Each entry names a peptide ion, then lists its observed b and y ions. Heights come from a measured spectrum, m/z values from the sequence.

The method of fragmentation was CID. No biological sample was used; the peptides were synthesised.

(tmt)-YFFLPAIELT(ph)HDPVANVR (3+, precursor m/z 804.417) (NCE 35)
230.14	3	y4^2
274.19	1	y2
385.71	1	y7^2
388.23	3	y3
393.23	5	b1
454.24	9	y8^2
459.27	6	y4
540.30	9	b2
544.75	3	y9^2
558.34	4	y5
601.29	4	y10^2
655.39	100	y6
665.81	6	y11^2
687.37	51	b3
722.35	13	y12^2
757.87	18	y13^2
770.42	28	y7
821.42	4	b11^2
862.94	1	y15^2
878.93	79	b12^2
897.51	4	b5
907.47	16	y8
927.46	5	b13^2
936.47	2	y16^2
968.54	26	b6
976.99	10	b14^2
1010.01	7	y17^2
1012.51	5	b15^2
1069.53	10	b16^2
1081.63	18	b7
1088.49	3	y9
1119.07	6	b17^2
1201.57	1	y10
1210.67	21	b8
1323.76	12	b9
1330.62	1	y11

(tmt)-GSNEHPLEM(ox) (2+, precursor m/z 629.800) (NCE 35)
295.10	4	y2
377.69	12	b5^2
408.18	2	y3
426.21	7	b6^2
482.76	31	b7^2
488.27	3	b3
505.23	61	y4
547.28	79	b8^2
617.31	11	b4
642.29	2	y5
754.37	100	b5
851.42	1	b6
964.50	9	b7
1093.55	2	b8

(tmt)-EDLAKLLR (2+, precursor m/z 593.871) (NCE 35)
175.12	27	y1
265.19	1	y4^2
288.20	6	y2
393.73	5	b5^2
401.29	22	y3
450.27	24	b6^2
506.82	2	b7^2
529.38	100	y4
587.32	4	b3
658.36	40	b4
786.46	56	b5
899.54	54	b6
1012.62	92	b7

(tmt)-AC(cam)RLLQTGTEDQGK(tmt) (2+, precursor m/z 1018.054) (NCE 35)
376.28	11	y1
433.30	7	y2
561.36	66	y3
617.34	5	b3
676.38	18	y4
680.37	2	b10^2
730.42	4	b4
737.88	21	b11^2
787.94	5	y12^2
801.91	4	b12^2
805.43	5	y5
830.42	2	b13^2
843.51	9	b5
867.95	3	y13^2
906.47	7	y6
963.49	17	y7
971.57	11	b6
1064.54	12	y8
1072.61	4	b7
1129.63	3	b8
1192.60	3	y9
1230.68	3	b9
1305.68	4	y10
1359.73	16	b10
1418.77	7	y11
1474.75	100	b11
1574.87	1	y12
1602.81	4	b12
1659.83	6	b13

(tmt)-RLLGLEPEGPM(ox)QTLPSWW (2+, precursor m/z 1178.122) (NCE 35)
386.27	4	b1
391.18	6	y2
478.21	1	y3
499.36	3	b2
575.26	39	y4
612.44	10	b3
646.38	1	b10^2
669.46	6	b4
688.35	10	y5
782.54	26	b5
783.93	13	b12^2
789.39	3	y6
834.45	17	b13^2
891.00	51	b14^2
911.59	100	b6
917.45	3	y7
939.52	6	b15^2
983.04	24	b16^2
1008.64	3	b7
1076.08	23	b17^2
1137.68	84	b8
1161.54	4	y9
1194.70	10	b9
1218.56	9	y10
1438.79	3	b11
1444.66	26	y12
1566.85	3	b12
1573.70	3	y13
1667.90	6	b13
1743.80	3	y15
1780.98	43	b14

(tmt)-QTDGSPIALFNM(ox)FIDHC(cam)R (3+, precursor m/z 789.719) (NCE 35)
335.15	17	y2
350.66	6	y5^2
358.23	11	b1
424.20	6	y6^2
459.28	6	b2
472.21	89	y3
497.72	6	y7^2
554.74	11	y8^2
574.30	39	b3
587.24	83	y4
628.27	22	y9^2
631.32	11	b4
684.81	17	y10^2
700.32	94	y5
718.36	89	b5
720.33	22	y11^2
825.40	6	y13^2
847.39	56	y6
897.43	33	y15^2
928.49	50	b7
994.42	28	y7
999.53	100	b8
1005.46	11	y17^2
1017.00	17	b16^2
1097.02	22	b17^2
1108.47	39	y8
1112.61	56	b9
1255.53	28	y9
1259.68	22	b10
1368.62	11	y10
1373.73	6	b11

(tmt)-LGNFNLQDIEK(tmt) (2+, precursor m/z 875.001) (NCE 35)
343.25	8	b1
376.28	34	y1
400.28	5	b2
487.79	4	y6^2
505.32	19	y2
514.32	14	b3
618.40	100	y3
661.39	12	b4
733.43	20	y4
775.43	24	b5
861.49	15	y5
888.51	10	b6
974.57	14	y6
1016.57	13	b7
1088.61	16	y7
1131.60	85	b8
1235.68	9	y8
1244.68	14	b9
1349.73	5	y9
1373.73	25	b10
1406.75	21	y10

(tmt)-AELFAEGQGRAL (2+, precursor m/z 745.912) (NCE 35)
301.21	15	b1
359.24	1	y3
401.21	1	y8^2
416.26	7	y4
430.25	52	b2
543.33	39	b3
544.32	3	y5
601.34	96	y6
644.85	86	b10^2
680.36	24	b11^2
690.40	63	b4
730.38	15	y7
761.44	47	b5
801.42	34	y8
890.48	100	b6
947.50	16	b7
948.49	52	y9
1061.57	52	y10
1075.56	19	b8
1132.58	9	b9
1190.62	31	y11